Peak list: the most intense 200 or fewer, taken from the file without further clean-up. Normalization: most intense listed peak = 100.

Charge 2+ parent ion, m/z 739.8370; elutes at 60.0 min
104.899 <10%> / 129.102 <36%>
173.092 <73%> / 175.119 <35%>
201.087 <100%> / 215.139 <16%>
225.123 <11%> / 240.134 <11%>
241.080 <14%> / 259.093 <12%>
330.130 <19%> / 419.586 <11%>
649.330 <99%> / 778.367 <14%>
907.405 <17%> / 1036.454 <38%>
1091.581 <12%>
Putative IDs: {"AEELEEEPFTER": "99%"}
Modified residues: none; Monoisotopic mass: 1477.6573 Da; Bond coverage: 7 of 11; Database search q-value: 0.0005; Stretches of unproven order: A1-E2, P8-E11
Fragment assignments:
175.119 → y1
649.330 → y5
778.367 → y6
907.405 → y7
1036.454 → y8
201.087 → b2
330.130 → b3
173.092 → a2
241.080 → internal-EE-H2O
259.093 → internal-EE

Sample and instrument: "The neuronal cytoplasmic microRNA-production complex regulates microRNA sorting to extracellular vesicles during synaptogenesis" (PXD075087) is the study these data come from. Origin (species): Rattus norvegicus. Experimental condition: material: primary embryonic neurons; time: 7 days in vitro; treatment: TRBP antibody immunoprecipitation. Enzyme used for proteolysis: trypsin. The mass spectrometer was Q Exactive Plus.